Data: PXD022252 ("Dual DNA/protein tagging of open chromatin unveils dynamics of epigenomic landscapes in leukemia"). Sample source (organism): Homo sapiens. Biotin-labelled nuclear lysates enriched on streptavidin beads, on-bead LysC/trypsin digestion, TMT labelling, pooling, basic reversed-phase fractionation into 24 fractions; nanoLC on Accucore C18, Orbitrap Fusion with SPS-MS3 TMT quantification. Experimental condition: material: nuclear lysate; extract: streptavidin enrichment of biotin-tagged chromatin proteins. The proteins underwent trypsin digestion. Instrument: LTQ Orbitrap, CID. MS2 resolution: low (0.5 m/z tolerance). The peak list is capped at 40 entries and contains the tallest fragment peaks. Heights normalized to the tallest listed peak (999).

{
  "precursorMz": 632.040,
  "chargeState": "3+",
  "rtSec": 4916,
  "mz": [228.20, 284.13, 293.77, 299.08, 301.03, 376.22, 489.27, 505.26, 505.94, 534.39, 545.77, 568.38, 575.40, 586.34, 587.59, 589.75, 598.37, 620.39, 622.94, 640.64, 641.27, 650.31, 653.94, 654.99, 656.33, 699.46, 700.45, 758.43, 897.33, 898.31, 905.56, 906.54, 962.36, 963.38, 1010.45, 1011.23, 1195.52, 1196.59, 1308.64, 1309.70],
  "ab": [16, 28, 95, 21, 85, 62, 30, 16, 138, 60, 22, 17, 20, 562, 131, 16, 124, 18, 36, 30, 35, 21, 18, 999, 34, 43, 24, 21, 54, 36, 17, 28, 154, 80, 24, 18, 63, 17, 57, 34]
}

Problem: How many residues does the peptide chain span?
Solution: Peptide length = 12 residues.

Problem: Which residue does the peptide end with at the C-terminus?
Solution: K (lysine).

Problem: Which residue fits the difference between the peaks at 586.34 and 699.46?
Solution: The residue matching the gap of 113.12 is leucine or isoleucine (L/I), residue mass 113.08.

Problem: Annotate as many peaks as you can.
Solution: y1 at 376.22, y2 at 489.27, y3 at 586.34, y3^2 at 293.77, y4 at 699.46, b5 at 897.33, b6 at 1010.45, b6^2 at 505.94, b7^2 at 534.39, b8 at 1195.52, b8^2 at 598.37, b9 at 1308.64, b9^2 at 654.99, y3-18 at 568.38, y4 M+1 at 700.45, b5 M+1 at 898.31, b8 M+1 at 1196.59, b9 M+1 at 1309.70

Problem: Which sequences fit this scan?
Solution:
#1 [+229.1629]-LDEFYIGQIPLK[+229.1629] [99%]

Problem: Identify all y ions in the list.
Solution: y1, y2, y3 and y4.

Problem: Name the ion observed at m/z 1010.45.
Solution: mz=1010.45; ion=b6; description=the first 6 residues (LDEFYI), charge 1+

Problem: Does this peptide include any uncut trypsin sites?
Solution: There are none.

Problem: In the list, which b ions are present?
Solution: b5, b6, b7, b8 and b9.